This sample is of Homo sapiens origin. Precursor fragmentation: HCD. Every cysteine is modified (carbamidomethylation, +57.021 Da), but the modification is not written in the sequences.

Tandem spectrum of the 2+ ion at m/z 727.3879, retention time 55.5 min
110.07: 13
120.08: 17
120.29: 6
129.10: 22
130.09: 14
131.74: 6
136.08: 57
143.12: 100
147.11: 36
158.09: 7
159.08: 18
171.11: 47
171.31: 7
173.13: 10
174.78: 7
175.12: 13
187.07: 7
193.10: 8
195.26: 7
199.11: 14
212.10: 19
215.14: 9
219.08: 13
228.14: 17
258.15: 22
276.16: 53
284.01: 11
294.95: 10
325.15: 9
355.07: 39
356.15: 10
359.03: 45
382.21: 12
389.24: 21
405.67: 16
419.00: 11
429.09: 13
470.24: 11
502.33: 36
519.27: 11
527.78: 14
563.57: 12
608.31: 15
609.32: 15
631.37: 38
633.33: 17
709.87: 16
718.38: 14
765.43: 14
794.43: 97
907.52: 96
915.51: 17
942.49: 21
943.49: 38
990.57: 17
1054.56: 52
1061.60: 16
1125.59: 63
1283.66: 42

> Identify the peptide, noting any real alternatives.
GLGTAM[Oxidation]LYELIEK (confidence 99%)

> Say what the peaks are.
129.10 → y1-H2O+
130.09 → y1-NH3+
136.08 → immonium Y
143.12 → a2+
147.11 → y1+
159.08 → GT internal
171.11 → b2+
219.08 → AM[Oxidation] internal
228.14 → b3+
258.15 → y2-H2O+
276.16 → y2+
382.21 → b5-H2O+
389.24 → y3+
502.33 → y4+
527.78 → y8++
631.37 → y5+
633.33 → y11-H2O++
718.38 → precursor-H2O++
794.43 → y6+
907.52 → y7+
1054.56 → y8+
1125.59 → y9+
1283.66 → y11+

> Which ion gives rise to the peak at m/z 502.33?
The signal at m/z 502.33 corresponds to y4+, namely the last 4 residues (LIEK), charge 1+.